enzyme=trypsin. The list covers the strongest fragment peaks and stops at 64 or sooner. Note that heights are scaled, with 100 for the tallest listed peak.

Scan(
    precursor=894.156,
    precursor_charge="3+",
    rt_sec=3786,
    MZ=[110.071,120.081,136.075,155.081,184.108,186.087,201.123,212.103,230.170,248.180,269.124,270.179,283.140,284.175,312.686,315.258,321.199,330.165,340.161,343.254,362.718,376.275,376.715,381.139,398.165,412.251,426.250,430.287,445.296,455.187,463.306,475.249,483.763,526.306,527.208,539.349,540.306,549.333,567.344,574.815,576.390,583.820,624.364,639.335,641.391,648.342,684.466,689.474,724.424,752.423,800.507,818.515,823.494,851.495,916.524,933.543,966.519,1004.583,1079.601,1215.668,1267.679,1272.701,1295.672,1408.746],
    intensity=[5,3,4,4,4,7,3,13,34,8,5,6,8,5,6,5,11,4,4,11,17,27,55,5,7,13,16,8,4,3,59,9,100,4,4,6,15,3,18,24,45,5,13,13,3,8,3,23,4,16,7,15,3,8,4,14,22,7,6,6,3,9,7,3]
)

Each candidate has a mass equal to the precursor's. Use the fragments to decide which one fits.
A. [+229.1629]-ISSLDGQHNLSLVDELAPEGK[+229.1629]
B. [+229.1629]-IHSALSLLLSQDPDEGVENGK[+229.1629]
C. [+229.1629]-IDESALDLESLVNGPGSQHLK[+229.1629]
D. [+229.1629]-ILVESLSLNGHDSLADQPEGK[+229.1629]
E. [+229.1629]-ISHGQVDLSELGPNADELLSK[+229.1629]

E, namely [+229.1629]-ISHGQVDLSELGPNADELLSK[+229.1629].

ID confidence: confident, 99%
Peak labels: 110.071 Imm-H; 155.081 int GP; 184.108 int PN-CO; 186.087 int GQ; 201.123 int LS; 212.103 int PN; 230.170 whole tag; 269.124 int GPN; 283.140 int PNA; 284.175 b3 2+; 312.686 b4 2+; 315.258 a1; 330.165 int LSE; 340.161 int GPNA; 343.254 b1; 376.275 y1; 376.715 b5 2+; 398.165 int PNAD; 426.250 b6 2+; 430.287 b2; 445.296 y2-H2O; 463.306 y2; 475.249 b7-NH3 2+; 483.763 b7 2+; 527.208 int PNADE; 539.349 a3; 540.306 b8 2+; 549.333 b3-H2O; 567.344 b3; 574.815 b9-H2O 2+; 576.390 y3; 583.820 b9 2+; 624.364 b4; 639.335 b10-H2O 2+; 648.342 b10 2+; 689.474 y4; 724.424 a5; 752.423 b5; 800.507 y5-H2O; 818.515 y5; 823.494 a6; 851.495 b6; 916.524 y6-NH3; 933.543 y6; 966.519 b7; 1004.583 y7; 1079.601 b8; 1215.668 y9; 1267.679 a10; 1272.701 y10; 1295.672 b10